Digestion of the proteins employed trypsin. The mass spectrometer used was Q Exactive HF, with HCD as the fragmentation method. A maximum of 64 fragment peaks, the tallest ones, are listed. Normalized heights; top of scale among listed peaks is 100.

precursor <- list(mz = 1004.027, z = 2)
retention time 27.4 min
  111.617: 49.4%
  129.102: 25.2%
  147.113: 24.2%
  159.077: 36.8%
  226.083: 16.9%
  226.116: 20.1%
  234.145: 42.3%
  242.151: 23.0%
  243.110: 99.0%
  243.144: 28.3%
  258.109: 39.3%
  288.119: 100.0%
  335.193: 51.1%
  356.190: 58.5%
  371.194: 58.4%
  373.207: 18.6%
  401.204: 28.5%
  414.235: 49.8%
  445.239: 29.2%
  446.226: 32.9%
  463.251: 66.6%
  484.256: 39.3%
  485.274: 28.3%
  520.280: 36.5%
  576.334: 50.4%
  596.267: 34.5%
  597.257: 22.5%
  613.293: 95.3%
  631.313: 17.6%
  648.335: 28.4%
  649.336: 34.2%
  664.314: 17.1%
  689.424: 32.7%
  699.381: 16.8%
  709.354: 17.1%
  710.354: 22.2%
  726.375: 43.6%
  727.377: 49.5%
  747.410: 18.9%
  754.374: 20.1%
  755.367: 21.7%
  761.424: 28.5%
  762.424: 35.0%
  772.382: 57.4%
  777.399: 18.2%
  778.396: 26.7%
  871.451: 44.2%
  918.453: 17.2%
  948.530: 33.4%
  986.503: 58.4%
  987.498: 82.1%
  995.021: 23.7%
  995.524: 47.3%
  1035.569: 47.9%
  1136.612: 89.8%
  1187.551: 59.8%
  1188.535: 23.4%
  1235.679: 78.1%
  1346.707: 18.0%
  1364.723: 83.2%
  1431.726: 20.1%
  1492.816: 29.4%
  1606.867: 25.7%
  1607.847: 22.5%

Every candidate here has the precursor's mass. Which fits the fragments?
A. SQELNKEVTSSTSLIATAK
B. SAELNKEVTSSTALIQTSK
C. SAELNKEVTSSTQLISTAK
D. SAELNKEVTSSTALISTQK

The answer is B. Count the b and y ions that match: 1 for A, 19 for B, 13 for C and 17 for D.

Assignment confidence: firm
Assigned peaks: 147.113 [y1]; 234.145 [y2]; 335.193 [y3]; 463.251 [y4]; 576.334 [y5]; 689.424 [y6]; 948.530 [y9]; 1035.569 [y10]; 1136.612 [y11]; 1235.679 [y12]; 1364.723 [y13]; 1492.816 [y14]; 1606.867 [y15]; 159.077 [b2]; 288.119 [b3]; 401.204 [b4]; 772.382 [b7]; 871.451 [b8]; 1431.726 [b14]; 129.102 [y1-H2O]; 445.239 [y4-H2O]; 446.226 [y4-NH3]; 1346.707 [y13-H2O]; 754.374 [b7-H2O]; 755.367 [b7-NH3]; 373.207 [a4]; 995.021 [parent-H2O^2]; 995.524 [parent-NH3^2]; 242.151 [internal IQ]; 243.144 [internal NK]; 485.274 [internal ELNK]